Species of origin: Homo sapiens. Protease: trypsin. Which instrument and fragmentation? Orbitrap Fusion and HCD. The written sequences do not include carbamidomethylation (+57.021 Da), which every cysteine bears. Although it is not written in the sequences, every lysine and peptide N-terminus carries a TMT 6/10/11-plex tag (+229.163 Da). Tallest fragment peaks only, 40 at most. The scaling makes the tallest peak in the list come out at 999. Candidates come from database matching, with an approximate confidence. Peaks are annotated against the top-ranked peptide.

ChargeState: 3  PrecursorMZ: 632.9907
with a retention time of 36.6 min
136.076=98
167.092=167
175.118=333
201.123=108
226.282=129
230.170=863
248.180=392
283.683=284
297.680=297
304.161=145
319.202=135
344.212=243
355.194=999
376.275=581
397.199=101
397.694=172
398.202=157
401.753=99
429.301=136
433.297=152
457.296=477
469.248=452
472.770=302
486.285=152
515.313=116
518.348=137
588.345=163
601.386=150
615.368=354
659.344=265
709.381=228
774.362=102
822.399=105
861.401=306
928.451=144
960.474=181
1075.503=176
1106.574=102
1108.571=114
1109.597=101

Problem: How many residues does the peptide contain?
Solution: It contains 14 residues.

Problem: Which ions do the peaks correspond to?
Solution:
  175.118 y1
  304.161 y2
  659.344 y5
  774.362 y6
  861.401 y7
  960.474 y8
  1075.503 y9
  344.212 b1
  457.296 b2
  297.680 b3^2+
  709.381 b4
  355.194 b4^2+
  469.248 b6^2+
  1106.574 b8-17
  429.301 a2
  230.170 intact tag

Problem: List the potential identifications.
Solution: NLHDLDVSDNQLER
P(correct): 99%

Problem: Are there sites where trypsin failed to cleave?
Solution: The peptide contains none.

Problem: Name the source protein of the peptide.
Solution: Vasorin (VASN, Q6EMK4), residues 217 to 230.

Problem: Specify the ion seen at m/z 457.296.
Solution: m/z 457.296 corresponds to b2, i.e. the first 2 residues (NL), charge 1+.